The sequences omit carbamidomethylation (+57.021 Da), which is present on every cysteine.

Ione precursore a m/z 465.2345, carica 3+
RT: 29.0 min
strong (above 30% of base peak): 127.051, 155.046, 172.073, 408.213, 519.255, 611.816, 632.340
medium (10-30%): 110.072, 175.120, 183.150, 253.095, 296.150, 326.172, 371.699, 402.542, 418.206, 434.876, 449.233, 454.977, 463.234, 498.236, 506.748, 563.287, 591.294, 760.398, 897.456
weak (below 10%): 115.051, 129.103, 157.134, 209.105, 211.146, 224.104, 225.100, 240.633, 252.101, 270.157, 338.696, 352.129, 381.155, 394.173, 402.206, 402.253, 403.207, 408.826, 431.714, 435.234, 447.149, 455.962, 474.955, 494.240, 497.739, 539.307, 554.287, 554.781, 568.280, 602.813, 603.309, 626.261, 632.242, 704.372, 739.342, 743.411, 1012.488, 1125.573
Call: GNPLDHQITNER
Posterior probability: 99%
Alternative assignments: none close
PTMs: none; Elemental formula: C57H92N20O21; Monoisotopic mass: 1392.6746 Da; Bonds covered: 9 of 11; Observed mass: 1392.682 Da; Stretches of unproven order: G1-N2, N10-E11
Ions assigned: 175.12 (y1 +R) | 418.21 (y3 +NE) | 519.26 (y4 +T) | 632.34 (y5 +I) | 760.40 (y6 +Q) | 897.46 (y7 +H) | 449.23 (y7++) | 1012.49 (y8 +D) | 506.75 (y8++) | 1125.57 (y9 +L) | 563.29 (y9++) | 611.82 (y10++ +P) | 408.21 (y10+++) | 172.07 (b2 +GN) | 371.70 (y6-H2O++) | 497.74 (y8-H2O++) | 498.24 (y8-NH3++) | 554.29 (y9-H2O++) | 554.78 (y9-NH3++) | 602.81 (y10-H2O++) | 155.05 (b2-NH3) | 252.10 (b3-NH3) | 183.15 (internal PL-CO) | 211.15 (internal PL) | 225.10 (internal DH-CO) | 253.10 (internal DH) | 326.17 (internal PLD) | 381.16 (internal DHQ) | 463.23 (internal PLDH) | 494.24 (internal LDHQ) | 591.29 (internal PLDHQ) | 704.37 (internal PLDHQI) | 110.07 (imm(H))

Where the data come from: Taxon: Homo sapiens. The fragments were produced by HCD.